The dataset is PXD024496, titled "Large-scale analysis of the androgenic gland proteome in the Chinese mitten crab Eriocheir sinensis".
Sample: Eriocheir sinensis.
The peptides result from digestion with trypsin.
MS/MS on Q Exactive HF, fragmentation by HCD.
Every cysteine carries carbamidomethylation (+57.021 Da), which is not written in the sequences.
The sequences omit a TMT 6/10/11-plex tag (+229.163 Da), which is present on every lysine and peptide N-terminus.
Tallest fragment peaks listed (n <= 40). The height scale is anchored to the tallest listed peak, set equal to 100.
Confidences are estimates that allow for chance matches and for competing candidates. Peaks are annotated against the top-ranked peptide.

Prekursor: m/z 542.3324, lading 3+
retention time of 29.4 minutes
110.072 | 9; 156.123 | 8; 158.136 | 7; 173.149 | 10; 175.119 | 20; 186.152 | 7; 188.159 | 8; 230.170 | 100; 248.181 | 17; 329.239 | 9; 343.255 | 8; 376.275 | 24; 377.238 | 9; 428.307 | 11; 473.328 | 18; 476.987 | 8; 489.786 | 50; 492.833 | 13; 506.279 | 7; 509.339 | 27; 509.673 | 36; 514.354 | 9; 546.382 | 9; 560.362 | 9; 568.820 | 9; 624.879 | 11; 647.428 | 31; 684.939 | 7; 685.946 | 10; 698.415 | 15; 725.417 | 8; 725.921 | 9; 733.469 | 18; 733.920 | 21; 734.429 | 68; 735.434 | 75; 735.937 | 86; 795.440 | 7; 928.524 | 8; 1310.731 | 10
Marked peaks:
376.275: y1 +K
546.382: y3 +GI
647.428: y4 +T
560.362: y6²⁺ +KD
624.879: y7²⁺ +E
377.238: b1 +F
506.279: b2 +E
489.786: b4²⁺ +KD
568.820: b6²⁺ +TG
230.170: cleaved tag
Possible peptides:
#1 FEKDTGIK | 99%
Mods: only the fixed ones | Elemental formula: C66[13C]12H128N13[15N]3O20 | Precursor error: -3.1 ppm | Backbone bonds with an ion: 6 of 7 | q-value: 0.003 | From protein: Maltose/maltodextrin-binding periplasmic protein (malE, P0AEX9) | Protein positions: 53-60 | Order taken from the database: K3-D4